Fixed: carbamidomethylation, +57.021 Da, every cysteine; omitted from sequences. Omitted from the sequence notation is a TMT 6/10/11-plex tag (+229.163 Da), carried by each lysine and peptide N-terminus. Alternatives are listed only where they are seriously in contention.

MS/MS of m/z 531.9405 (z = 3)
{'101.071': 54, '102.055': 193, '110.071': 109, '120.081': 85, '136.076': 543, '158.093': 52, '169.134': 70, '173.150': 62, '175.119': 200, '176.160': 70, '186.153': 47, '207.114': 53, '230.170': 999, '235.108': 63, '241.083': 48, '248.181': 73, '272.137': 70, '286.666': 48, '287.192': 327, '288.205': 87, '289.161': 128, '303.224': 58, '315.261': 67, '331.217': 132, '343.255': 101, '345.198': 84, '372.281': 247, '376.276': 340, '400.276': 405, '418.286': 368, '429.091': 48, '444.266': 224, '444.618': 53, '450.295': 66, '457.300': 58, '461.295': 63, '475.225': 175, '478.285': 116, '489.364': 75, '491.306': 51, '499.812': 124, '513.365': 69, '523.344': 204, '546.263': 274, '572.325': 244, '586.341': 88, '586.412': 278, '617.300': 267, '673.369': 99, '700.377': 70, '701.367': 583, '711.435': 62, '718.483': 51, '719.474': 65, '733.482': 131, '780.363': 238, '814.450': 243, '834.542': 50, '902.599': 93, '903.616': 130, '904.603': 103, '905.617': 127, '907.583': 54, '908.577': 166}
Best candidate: DVQELYAAGENR
Conf.: confident
Modifications: only the fixed ones
Calculated monoisotopic mass: 1592.7997 Da
Error: -0.0 ppm
Explained intensity: 47%
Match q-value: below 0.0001
Fragment assignments:
  101.071 immonium Q
  102.055 immonium E
  136.076 immonium Y
  158.093 y1-NH3
  175.119 y1
  230.170 cleaved tag
  272.137 y2-NH3
  289.161 y2
  345.198 b1
  444.266 b2
  475.225 y4
  546.263 y5
  572.325 b3
  617.300 y6
  673.369 a4
  701.367 b4
  780.363 y7
  814.450 b5

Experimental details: Organism of origin: Rattus norvegicus. Proteins were subjected to digestion with trypsin. Instrument of acquisition: LTQ Orbitrap Elite.